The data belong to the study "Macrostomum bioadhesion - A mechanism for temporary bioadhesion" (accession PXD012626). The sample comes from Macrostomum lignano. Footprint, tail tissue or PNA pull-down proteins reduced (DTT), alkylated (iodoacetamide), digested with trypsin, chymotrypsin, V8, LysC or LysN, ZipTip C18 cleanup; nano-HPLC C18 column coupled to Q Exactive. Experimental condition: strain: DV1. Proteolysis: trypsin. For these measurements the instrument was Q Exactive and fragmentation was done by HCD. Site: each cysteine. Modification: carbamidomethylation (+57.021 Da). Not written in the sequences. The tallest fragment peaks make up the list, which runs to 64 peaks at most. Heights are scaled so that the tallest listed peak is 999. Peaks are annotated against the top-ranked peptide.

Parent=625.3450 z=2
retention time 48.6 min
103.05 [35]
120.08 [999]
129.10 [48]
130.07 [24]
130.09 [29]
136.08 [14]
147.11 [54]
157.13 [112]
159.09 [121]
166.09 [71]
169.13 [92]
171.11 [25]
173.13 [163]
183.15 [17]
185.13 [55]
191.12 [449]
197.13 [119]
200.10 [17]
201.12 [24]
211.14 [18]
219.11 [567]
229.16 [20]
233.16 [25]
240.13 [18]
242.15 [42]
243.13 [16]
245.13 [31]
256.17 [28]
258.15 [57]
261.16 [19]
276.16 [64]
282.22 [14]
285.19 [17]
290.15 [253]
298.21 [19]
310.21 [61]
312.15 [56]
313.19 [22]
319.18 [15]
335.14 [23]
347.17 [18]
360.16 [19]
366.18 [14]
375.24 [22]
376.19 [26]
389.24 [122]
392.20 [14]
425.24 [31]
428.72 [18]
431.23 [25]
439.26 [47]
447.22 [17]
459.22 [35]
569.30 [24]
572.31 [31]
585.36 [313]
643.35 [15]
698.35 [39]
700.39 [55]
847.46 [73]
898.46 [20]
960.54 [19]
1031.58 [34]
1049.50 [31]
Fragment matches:
- 147.11: y1
- 276.16: y2
- 389.24: y3
- 585.36: y5
- 700.39: y6
- 847.46: y7
- 960.54: y8
- 1031.58: y9
- 219.11: b2
- 290.15: b3
- 129.10: y1-H2O
- 130.09: y1-NH3
- 258.15: y2-H2O
- 191.12: a2
- 157.13: internal AL-CO
- 169.13: internal PV-CO
- 185.13: internal AL
- 197.13: internal PV
- 233.16: internal LF-CO
- 243.13: internal IE
- 256.17: internal AAL
- 261.16: internal LF
- 310.21: internal PVI
- 312.15: internal DPV
- 360.16: internal FDP
- 376.19: internal LFD
- 425.24: internal DPVI
- 439.26: internal PVIE
- 447.22: internal ALFD
- 459.22: internal FDPV
- 120.08: F immonium
Top candidate: FAALFDPVIEK (confidence 99%)
Modifications: none | Formula: C61H92N12O16 | Monoisotopic mass: 1248.6754 Da | Error: +0.0 ppm | Matched intensity: 79% | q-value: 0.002 | Neutral mass: 1248.675 Da | Specificity: one end was not made by the enzyme | Order taken from the database: F1-A2, P7-V8